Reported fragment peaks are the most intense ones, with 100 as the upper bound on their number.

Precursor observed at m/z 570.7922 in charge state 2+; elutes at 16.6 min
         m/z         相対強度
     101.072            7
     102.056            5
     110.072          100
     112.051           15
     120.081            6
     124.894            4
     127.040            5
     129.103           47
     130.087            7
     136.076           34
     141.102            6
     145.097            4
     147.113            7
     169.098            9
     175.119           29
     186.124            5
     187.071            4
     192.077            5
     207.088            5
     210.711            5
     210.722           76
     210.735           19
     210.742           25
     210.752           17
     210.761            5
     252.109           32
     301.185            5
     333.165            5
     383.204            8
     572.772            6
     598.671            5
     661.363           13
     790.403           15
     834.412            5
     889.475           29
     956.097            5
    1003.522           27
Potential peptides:
1. HNVEAASGVTR (99%)
Modifications: none; Formula: C46H77N17O17; Calculated monoisotopic mass: 1139.5683 Da; Precursor error: +1.3 ppm; Matched intensity: 42%; Bonds covered: 5 of 10; Observed mass: 1139.570 Da; Order not fixed by the main ion series: A5-T10
Ion assignments:
m/z 102.056: imm. E
m/z 110.072: imm. H
m/z 175.119: y1
m/z 252.109: b2
m/z 333.165: b3-18
m/z 661.363: y7
m/z 790.403: y8
m/z 889.475: y9
m/z 1003.522: y10

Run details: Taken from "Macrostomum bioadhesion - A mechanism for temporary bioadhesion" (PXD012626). Material from Macrostomum lignano was analysed. Sample details: strain: DV1; material: tail tissue; extract: deglycosylated. The peptides result from digestion with trypsin. Tandem mass spectra were obtained on Q Exactive by means of HCD fragmentation.